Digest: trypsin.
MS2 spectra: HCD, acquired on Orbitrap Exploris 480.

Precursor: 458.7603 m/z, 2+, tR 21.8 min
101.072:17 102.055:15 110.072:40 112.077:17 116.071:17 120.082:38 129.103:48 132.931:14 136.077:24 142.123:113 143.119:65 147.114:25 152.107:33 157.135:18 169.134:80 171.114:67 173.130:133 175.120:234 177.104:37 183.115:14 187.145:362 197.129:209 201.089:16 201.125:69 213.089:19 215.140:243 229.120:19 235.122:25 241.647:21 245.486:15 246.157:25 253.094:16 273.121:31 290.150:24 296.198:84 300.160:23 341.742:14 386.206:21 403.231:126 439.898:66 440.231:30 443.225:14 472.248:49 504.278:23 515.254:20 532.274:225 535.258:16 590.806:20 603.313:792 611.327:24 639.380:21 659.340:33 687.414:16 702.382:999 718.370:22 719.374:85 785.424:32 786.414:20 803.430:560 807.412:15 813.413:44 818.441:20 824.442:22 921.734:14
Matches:
  ITVAELDR, probability 99%
Elemental formula: C39H69N11O14
Explained intensity: 78%
From protein: Peptide ABC transporter permease (C3Y92_01705, A0A4P6HG46)
Neutral mass: 915.506 Da
Order not fixed by the main ion series: none
Fragment assignments:
175.120: y1
290.150: y2
403.231: y3
532.274: y4
603.313: y5
702.382: y6
803.430: y7
215.140: b2
273.121: y2-NH3
386.206: y3-NH3
515.254: y4-NH3
785.424: y7-H2O
197.129: b2-H2O
296.198: b3-H2O
187.145: a2
143.119: int VA-CO
171.114: int VA
173.130: int TV-CO
183.115: int TV-H2O
201.089: int AE
201.125: int TV
229.120: int LD
102.055: imm. E